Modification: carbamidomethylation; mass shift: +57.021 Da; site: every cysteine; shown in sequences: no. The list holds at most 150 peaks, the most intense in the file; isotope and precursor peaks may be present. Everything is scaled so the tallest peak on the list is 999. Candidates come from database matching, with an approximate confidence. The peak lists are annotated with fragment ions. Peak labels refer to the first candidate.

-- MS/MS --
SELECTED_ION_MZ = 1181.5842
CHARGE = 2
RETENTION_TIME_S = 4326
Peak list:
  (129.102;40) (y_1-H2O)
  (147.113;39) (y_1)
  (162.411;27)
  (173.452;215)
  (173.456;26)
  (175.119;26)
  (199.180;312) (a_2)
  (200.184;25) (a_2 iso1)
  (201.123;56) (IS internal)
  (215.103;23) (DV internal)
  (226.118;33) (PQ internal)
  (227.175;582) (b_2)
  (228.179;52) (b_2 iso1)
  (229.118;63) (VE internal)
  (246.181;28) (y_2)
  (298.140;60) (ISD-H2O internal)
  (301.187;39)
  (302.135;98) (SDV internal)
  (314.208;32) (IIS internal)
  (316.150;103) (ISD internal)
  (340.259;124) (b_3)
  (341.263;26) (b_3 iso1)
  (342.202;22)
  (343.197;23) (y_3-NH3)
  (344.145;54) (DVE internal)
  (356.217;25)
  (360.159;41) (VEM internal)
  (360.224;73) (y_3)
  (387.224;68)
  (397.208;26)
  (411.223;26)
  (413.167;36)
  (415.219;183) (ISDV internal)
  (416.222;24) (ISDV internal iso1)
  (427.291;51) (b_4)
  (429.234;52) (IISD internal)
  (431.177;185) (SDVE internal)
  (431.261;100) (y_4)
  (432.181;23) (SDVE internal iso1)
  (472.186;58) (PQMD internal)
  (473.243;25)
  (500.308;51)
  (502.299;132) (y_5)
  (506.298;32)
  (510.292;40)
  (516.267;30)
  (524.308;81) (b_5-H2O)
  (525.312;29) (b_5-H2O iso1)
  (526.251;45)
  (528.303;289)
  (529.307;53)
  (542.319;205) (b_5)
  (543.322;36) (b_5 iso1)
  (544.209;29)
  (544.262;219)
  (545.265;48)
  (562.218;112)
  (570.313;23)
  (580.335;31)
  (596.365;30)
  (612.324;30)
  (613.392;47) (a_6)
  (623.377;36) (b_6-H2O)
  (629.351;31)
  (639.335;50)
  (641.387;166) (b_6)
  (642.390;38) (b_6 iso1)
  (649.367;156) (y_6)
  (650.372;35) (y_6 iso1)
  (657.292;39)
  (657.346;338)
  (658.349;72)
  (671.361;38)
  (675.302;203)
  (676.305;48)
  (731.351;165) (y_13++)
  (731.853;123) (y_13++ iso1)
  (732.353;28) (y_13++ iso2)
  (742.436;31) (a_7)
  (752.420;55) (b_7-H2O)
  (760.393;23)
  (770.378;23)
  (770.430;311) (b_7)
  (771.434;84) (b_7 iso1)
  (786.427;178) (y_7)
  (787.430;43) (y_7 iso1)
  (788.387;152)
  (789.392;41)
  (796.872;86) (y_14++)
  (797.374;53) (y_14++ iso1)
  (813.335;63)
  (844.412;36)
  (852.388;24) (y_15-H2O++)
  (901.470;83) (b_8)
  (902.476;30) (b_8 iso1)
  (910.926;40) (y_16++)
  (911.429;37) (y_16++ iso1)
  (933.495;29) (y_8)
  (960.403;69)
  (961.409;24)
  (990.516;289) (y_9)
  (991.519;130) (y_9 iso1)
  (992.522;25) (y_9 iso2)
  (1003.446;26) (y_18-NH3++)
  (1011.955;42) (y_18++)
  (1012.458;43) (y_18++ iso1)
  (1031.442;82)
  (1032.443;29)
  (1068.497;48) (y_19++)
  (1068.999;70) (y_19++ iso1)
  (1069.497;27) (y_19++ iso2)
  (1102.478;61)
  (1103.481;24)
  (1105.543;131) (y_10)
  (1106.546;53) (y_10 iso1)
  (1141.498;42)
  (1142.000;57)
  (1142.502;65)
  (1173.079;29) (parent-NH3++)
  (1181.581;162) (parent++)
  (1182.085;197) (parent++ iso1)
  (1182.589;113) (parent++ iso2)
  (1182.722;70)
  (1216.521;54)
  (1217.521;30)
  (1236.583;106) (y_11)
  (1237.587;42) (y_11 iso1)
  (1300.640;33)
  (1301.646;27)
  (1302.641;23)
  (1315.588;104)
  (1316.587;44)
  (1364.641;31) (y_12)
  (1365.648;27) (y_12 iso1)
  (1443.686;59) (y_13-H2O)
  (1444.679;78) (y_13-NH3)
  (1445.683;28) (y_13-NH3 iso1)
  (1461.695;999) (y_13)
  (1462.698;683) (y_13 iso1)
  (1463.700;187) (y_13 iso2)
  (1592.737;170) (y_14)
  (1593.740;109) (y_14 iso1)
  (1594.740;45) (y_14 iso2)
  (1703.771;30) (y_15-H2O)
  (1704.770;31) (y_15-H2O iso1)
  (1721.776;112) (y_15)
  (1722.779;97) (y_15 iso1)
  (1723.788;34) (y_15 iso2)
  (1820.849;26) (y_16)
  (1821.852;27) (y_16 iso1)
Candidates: {"IIISDVEMPQMDGFHFAANVK": "99%"}
Modified residues: none | Molecular formula: C106H164N26O31S2 | Precursor error: +1.7 ppm | Matched intensity: 72% | Bond coverage: 19 of 20 | Protein: Chemotaxis protein CheV (cheV, A0AA86E1B3) | Residues: 238-258 | Species: Sulfurospirillum multivorans | Measured neutral mass: 2361.154 Da | Stretches of unproven order: none

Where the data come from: Species listed for the study: Sulfurospirillum multivorans and Sulfurospirillum cavolei NBRC 109482. Sample conditions: material: cells; extract: crude extract, short SDS gel cleanup. The proteins had been digested by trypsin. Instrument: Orbitrap Fusion (fragmentation by HCD).